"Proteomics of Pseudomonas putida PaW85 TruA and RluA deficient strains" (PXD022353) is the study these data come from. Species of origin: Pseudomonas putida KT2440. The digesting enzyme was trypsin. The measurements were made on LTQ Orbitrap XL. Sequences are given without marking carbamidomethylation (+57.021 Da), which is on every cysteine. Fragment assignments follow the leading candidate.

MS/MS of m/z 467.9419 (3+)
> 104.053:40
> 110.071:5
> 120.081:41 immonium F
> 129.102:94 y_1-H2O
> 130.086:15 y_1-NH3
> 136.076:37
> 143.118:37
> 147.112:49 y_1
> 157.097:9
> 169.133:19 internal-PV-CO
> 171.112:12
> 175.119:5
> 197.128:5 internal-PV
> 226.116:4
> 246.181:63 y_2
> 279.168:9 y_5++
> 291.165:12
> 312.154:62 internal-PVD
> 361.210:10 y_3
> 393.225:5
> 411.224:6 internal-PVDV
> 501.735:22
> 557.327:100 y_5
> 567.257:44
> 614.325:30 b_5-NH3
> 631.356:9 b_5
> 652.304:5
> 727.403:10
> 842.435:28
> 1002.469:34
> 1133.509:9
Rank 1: LNKFQLTPVDVK (prob. 90%)
Molecular formula: C65H108N16O18 | Precursor mass error: +0.8 ppm | Share of listed intensity explained: 62% | Bond coverage: 5 of 11 | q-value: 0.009 | Protein: Probable efflux pump membrane transporter TtgB (ttgB, Q88N31) | Position in protein: 193-204 | Stretches of unproven order: L1-Q5, L6-T7, P8-V9
Likely also present: VGIMCDLSHVGSK/3 at m/z 468.23, with b_2 157.097, y_3 291.165, y_8 842.435, y_9 1002.469, y_10 1133.509